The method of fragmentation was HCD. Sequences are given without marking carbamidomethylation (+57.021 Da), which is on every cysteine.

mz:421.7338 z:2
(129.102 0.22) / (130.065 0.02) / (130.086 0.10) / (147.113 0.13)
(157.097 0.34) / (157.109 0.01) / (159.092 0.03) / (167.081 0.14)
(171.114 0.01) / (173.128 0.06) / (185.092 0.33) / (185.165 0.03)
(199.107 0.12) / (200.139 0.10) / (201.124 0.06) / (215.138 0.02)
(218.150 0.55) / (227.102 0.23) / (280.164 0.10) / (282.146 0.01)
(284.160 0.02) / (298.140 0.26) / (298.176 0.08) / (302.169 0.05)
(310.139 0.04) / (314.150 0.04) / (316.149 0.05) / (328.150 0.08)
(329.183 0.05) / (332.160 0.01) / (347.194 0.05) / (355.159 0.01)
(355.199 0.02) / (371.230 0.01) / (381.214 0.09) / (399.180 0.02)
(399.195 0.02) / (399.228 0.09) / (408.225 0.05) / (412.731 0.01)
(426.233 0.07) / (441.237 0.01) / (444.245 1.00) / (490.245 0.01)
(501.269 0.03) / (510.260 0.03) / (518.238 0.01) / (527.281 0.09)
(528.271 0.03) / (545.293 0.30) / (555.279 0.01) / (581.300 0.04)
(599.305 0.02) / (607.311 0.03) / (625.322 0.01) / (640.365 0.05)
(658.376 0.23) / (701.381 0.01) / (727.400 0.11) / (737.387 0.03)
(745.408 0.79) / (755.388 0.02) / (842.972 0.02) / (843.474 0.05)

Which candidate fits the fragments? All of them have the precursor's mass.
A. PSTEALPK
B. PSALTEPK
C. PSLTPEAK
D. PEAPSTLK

C, peptide PSLTPEAK. How many b and y ions match? 5 for A, 5 for B, 11 for C and 4 for D.

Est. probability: 99%
Identified fragments:
y4+ 444.245
y7+ 745.408
y2+ 218.150
a2+ 157.097
b2+ 185.092
y5+ 545.293
internal PEA 298.140
internal PE 227.102
y6+ 658.376
y1-H2O+ 129.102
b2-H2O+ 167.081
y1+ 147.113
internal TP 199.107
y7-H2O+ 727.400
y2-H2O+ 200.139
b3-H2O+ 280.164
y1-NH3+ 130.086
b4-H2O+ 381.214
b4+ 399.228
y5-H2O+ 527.281
b3+ 298.176
internal TPE 328.150
y4-H2O+ 426.233
y2-NH3+ 201.124
y3-H2O+ 329.183
y6-H2O+ 640.365
internal SLT 302.169
y3+ 347.194
internal TPE-H2O 310.139
y5-NH3+ 528.271
b6-H2O+ 607.311
internal LT 215.138
internal SLT-H2O 284.160
a4+ 371.230
b6+ 625.322
p-H2O++ 412.731
internal LTPE 441.237
internal TP-CO 171.114